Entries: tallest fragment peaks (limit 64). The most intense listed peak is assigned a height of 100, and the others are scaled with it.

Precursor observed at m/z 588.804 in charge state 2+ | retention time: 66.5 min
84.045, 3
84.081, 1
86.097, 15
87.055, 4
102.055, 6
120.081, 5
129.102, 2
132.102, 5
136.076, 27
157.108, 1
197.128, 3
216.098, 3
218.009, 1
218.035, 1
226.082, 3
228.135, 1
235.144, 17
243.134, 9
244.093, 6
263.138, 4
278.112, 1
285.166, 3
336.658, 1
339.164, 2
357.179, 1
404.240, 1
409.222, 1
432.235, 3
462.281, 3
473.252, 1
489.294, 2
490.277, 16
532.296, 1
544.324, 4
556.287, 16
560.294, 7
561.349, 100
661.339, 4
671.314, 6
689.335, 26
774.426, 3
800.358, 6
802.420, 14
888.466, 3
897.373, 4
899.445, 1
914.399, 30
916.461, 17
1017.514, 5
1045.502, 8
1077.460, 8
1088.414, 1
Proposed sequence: RQFQELNEL - very high, 99%
Monoisotopic mass: 1175.5935 Da
Intensity explained: 34%
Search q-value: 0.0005
Protein match: Calcium release-activated calcium channel protein 1 (ORAI1, Q96D31)
Protein positions: 268-276
Order not shown by the fragments: R1-Q2
Matched peaks: 689.34 b5; 916.46 b7; 86.10 immonium L/I; 802.42 b6; 243.13 y2-H2O; 1045.50 b8; 560.29 b4; 102.06 immonium E; 1017.51 a8; 132.10 y1; 120.08 immonium F; 87.06 immonium N; 661.34 a5; 84.05 immonium E-H2O; 285.17 b2; 432.24 b3; 774.43 a6; 888.47 a7; 532.30 a4; 404.24 a3; 357.18 y3-H2O; 336.66 b5-NH3++
Likely co-fragmented peptide: VYNEDFRSF [z=2] - 263.14 b2; 409.22 y3; 556.29 y4; 671.31 y5; 800.36 y6; 914.40 y7; 1077.46 y8

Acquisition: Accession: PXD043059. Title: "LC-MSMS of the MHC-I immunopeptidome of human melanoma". Biological source: Homo sapiens. Conditions of this sample: extract: MHC class I immunoprecipitated peptides. The peptides went into the measurement without being digested by a protease. Instrument used: orbitrap.